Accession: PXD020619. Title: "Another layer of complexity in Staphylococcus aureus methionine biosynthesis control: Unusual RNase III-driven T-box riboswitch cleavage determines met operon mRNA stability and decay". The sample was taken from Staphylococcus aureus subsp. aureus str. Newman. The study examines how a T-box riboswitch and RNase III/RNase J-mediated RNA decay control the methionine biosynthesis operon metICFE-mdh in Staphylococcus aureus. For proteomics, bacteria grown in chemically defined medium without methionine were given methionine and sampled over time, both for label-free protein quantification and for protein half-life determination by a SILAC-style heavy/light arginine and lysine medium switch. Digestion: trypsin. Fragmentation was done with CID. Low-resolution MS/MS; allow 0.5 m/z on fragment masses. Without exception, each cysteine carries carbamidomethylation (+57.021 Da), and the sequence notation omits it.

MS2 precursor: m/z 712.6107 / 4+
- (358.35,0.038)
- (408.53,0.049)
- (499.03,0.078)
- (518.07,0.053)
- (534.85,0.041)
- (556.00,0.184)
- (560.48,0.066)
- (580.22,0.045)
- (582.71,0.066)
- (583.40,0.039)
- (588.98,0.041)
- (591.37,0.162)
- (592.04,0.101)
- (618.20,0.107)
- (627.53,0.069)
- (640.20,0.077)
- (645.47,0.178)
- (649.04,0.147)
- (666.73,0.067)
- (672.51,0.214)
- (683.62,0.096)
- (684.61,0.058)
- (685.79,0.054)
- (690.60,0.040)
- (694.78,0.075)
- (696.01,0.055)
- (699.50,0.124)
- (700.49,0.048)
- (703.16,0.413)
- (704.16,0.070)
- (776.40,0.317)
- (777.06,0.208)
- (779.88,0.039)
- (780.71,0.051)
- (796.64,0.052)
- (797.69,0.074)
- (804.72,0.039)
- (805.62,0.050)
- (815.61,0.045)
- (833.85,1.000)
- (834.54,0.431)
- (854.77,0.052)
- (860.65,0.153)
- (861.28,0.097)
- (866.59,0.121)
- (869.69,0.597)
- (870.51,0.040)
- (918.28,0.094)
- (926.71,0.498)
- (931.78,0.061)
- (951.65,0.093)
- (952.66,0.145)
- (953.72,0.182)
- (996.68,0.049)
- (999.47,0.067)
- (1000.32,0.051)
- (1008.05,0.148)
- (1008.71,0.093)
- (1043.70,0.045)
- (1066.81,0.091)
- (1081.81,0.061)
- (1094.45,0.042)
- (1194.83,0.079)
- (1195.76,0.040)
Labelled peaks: 556.00 b10^2, 560.48 b5, 591.37 b11^2, 618.20 y17^3, 645.47 y12^2, 649.04 b12^2, 672.51 y18^3, 703.16 y13^2, 776.40 y14^2, 779.88 b14^2, 833.85 y15^2, 860.65 y16-18^2 or y24-18^3, 869.69 y16^2 or b24^3, 926.71 y17^2, 996.68 b9, 1008.05 y18^2, 1043.70 y19^2
Likeliest peptide: LHPLVTTAYNADFDGDQMAVHVPLSK(+8) (fairly high)
PTMs: a heavy SILAC label on K26
Monoisotopic mass: 2846.4153 Da
Cleavages seen: 9 of 25
Measured neutral mass: 2846.414 Da
Order not shown by the fragments: L1-V5, G15-K26